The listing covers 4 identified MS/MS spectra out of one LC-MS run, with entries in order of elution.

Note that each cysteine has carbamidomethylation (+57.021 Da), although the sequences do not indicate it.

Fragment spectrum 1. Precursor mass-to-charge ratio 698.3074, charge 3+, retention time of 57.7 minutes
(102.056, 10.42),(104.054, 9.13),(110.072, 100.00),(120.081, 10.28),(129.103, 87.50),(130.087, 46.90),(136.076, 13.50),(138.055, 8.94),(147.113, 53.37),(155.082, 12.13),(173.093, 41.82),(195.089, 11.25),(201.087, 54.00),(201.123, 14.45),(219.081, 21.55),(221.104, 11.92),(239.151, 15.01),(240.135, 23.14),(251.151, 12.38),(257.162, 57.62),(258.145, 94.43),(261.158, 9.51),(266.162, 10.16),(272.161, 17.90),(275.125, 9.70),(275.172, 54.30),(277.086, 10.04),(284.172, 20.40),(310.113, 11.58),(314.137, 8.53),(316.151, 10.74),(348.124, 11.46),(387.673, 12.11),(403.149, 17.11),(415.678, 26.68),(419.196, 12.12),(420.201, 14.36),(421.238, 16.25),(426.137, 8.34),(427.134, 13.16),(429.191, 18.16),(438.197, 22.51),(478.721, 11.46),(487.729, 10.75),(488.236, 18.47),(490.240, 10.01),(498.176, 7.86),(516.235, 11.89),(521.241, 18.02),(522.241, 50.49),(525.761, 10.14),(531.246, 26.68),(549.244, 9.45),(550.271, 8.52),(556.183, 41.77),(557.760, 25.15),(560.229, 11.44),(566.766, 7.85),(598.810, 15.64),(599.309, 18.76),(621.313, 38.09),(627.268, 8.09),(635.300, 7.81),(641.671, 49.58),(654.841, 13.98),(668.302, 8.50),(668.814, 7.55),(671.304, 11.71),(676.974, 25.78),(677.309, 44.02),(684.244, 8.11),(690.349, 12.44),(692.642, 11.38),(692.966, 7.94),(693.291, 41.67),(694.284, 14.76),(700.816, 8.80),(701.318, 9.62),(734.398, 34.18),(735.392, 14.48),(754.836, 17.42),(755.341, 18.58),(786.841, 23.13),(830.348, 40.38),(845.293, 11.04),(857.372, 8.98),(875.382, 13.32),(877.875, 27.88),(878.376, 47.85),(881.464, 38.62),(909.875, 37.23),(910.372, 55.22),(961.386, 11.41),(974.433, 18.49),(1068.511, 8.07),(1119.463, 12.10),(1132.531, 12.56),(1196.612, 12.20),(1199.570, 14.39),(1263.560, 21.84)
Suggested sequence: M[Oxidation]HARDFTVSAMHGDMDQK 99%
Precursor neutral mass: 2091.900 Da
Order not shown by the fragments: M1-D5, G13-D14, M15-D16
Ions assigned: 104.05 M immonium, 110.07 H immonium, 120.08 F immonium, 129.10 y1-H2O, 130.09 y1-NH3, 147.11 y1, 195.09 internal HG, 201.12 internal TV, 221.10 b2-CH4SO, 257.16 y2-H2O, 258.15 y2-NH3, 275.17 y2, 310.11 internal HGD, 314.14 b5²⁺, 387.67 b6²⁺, 415.68 y7²⁺, 429.19 b7-H2O²⁺, 438.20 b7²⁺, 478.72 b8-H2O²⁺, 487.73 b8²⁺, 490.24 internal ARDF, 521.24 y4, 522.24 b9-H2O²⁺, 531.25 b9²⁺, 557.76 b10-H2O²⁺, 560.23 y10²⁺, 566.77 b10²⁺, 627.27 b5, 676.97 precursor-CH4SO³⁺, 677.31 precursor-CH4SO³⁺ 13C, 693.29 y6, 700.82 b12²⁺, 701.32 b12²⁺ 13C, 786.84 b14²⁺, 830.35 y7, 857.37 b7-H2O, 875.38 b7, 909.88 b16²⁺, 910.37 b16²⁺ 13C, 961.39 y8, 1119.46 y10, 1132.53 b10, 1199.57 b11-CH4SO, 1263.56 b11

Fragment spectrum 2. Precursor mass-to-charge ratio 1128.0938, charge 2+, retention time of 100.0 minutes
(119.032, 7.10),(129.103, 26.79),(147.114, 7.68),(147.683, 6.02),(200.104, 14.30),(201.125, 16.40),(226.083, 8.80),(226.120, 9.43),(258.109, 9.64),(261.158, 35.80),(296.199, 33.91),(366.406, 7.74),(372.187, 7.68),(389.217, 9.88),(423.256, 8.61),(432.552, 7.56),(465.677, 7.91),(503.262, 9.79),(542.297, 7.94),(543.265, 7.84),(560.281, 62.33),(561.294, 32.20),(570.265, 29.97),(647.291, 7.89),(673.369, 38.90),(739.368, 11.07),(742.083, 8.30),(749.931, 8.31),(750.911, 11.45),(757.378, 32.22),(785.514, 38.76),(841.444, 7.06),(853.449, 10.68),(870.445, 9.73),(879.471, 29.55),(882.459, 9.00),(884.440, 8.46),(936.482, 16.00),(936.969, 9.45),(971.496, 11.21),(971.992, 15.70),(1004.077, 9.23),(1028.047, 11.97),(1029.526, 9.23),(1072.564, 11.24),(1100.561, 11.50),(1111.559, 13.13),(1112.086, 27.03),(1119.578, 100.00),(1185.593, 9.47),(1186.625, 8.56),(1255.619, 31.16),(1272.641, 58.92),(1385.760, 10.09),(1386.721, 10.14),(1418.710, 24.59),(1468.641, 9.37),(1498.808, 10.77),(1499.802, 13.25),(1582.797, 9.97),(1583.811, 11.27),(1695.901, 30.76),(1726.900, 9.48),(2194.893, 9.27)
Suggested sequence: LSLAQEDLISNRNQIGNQNK 99%
Precursor neutral mass: 2254.173 Da
Order not shown by the fragments: L1-S2, A4-D7, N11-Q14
Ions assigned: 129.10 y1-H2O, 147.11 y1, 200.10 internal AQ, 201.13 b2, 258.11 internal QE, 261.16 y2, 296.20 b3-H2O, 372.19 y3-NH3, 389.22 y3, 503.26 y4, 543.27 y5-NH3, 560.28 y5, 673.37 y6, 739.37 b7-H2O, 757.38 b7, 853.45 b8-NH3, 870.45 b8, 971.50 y17²⁺, 971.99 y17²⁺ 13C, 1028.05 y18²⁺, 1119.58 precursor-NH3²⁺, 1185.59 y10, 1255.62 y11-NH3, 1272.64 y11, 1385.76 y12, 1498.81 y13, 1499.80 y13 13C, 1582.80 b14, 1583.81 b14 13C, 1695.90 b15

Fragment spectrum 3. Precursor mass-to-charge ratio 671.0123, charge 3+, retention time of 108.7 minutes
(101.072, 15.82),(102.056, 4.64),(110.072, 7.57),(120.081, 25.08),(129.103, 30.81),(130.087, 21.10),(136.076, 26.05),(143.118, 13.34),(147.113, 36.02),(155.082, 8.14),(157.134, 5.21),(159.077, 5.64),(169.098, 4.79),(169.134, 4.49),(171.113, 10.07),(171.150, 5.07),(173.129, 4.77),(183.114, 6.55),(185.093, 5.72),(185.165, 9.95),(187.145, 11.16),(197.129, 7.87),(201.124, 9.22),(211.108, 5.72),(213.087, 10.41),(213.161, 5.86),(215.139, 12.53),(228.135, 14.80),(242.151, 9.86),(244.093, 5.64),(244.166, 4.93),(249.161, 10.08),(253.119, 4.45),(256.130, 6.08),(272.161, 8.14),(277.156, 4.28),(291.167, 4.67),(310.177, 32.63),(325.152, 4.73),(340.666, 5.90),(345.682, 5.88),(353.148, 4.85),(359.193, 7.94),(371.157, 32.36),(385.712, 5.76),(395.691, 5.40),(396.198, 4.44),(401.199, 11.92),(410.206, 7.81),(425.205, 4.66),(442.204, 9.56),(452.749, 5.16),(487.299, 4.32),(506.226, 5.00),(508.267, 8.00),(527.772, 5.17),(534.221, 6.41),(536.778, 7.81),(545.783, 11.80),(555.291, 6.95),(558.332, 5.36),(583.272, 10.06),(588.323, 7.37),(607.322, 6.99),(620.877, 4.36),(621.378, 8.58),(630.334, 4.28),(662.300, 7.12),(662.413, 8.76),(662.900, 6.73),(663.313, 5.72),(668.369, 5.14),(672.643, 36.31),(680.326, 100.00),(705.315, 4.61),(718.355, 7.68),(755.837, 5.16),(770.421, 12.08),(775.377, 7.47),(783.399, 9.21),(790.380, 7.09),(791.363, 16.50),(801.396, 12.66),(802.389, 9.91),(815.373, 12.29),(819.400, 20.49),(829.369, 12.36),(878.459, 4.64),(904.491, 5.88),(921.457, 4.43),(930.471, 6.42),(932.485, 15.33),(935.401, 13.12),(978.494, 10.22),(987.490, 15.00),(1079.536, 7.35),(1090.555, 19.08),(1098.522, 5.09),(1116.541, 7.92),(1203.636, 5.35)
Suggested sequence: PDVRSYTITGLQPGTDYK 99%
Precursor neutral mass: 2010.015 Da
Order not shown by the fragments: P1-D2, V3-S5, G14-T15
Ions assigned: 101.07 Q immonium, 129.10 y1-H2O, 130.09 y1-NH3, 136.08 Y immonium, 143.12 internal GL-CO, 147.11 y1, 155.08 internal PG, 159.08 internal TG, 171.11 internal GL, 185.09 a2, 187.15 internal TI-CO, 197.13 internal TI-H2O, 213.09 b2, 215.14 internal TI, 242.15 internal LQ, 256.13 internal PGT, 272.16 internal ITG, 310.18 y2, 340.67 y6²⁺, 371.16 internal PGTD, 395.69 y7-H2O²⁺, 401.20 b7-H2O²⁺, 410.21 b7²⁺, 425.21 y3, 508.27 b9-H2O²⁺, 534.22 internal PGTDY, 536.78 b10-H2O²⁺, 545.78 b10²⁺, 555.29 b5, 583.27 y5, 680.33 y6, 718.36 b6, 790.38 y7-H2O, 791.36 y7-NH3, 801.40 b7-H2O, 819.40 b7, 904.49 a8, 921.46 y8, 932.49 b8, 978.49 y9, 1079.54 y10, 1090.56 b10, 1203.64 b11

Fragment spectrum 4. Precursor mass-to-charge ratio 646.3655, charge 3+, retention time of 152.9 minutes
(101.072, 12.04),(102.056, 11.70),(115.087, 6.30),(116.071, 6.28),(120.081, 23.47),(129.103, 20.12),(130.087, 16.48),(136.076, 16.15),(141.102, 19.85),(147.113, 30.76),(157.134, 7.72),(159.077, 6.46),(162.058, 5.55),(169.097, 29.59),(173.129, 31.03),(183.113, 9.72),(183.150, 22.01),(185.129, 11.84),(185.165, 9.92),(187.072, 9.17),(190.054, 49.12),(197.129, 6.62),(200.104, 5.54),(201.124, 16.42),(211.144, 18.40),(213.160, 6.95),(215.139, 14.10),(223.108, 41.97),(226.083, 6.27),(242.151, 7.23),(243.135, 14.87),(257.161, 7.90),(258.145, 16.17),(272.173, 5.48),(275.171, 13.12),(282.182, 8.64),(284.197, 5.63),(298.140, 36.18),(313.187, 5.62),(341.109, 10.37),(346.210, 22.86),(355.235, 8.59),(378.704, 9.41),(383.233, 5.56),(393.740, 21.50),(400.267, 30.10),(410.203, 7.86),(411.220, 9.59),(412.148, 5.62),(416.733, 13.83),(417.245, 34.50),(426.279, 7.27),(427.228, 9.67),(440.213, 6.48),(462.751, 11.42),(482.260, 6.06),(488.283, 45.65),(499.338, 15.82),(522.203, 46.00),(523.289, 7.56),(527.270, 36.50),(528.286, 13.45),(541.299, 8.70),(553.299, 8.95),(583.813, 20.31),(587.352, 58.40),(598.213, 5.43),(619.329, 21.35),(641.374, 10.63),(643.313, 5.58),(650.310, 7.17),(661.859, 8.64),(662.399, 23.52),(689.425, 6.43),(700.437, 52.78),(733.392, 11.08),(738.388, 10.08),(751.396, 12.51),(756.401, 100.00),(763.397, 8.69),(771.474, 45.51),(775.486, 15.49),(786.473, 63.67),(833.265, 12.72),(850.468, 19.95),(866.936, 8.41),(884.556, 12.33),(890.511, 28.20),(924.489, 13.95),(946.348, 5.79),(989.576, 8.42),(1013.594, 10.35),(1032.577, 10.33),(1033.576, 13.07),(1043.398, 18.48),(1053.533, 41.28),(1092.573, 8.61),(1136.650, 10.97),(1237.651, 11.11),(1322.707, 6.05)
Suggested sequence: LRSGNLDPAELAIVAAAQK 99%
Precursor neutral mass: 1936.075 Da
Order not shown by the fragments: L1-N5
Ions assigned: 101.07 Q immonium, 102.06 E immonium, 129.10 y1-H2O, 130.09 y1-NH3, 147.11 y1, 242.15 internal VAA, 257.16 y2-H2O, 258.15 y2-NH3, 275.17 y2, 284.20 internal AIV, 298.14 internal PAE, 313.19 internal VAAA, 346.21 y3, 355.24 internal AIVA, 378.70 b7²⁺, 417.25 y4, 427.23 b8²⁺, 440.21 internal NLDP, 462.75 b9²⁺, 482.26 internal PAELA, 488.28 y5, 527.27 b10²⁺, 528.29 b5, 583.81 b11²⁺, 587.35 y6, 619.33 b12²⁺, 641.37 b6, 700.44 y7, 738.39 b7-H2O, 756.40 b7, 771.47 y8, 884.56 y9, 924.49 b9, 1013.59 y10, 1053.53 b10, 1237.65 b12

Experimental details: The biological material was derived from Homo sapiens. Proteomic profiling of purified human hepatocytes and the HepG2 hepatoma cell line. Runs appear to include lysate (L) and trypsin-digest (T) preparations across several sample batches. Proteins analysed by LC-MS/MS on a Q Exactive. Experimental condition: method: Q Exactive, LC-MS/MS. The digesting enzyme was trypsin. Fragmentation was carried out by HCD.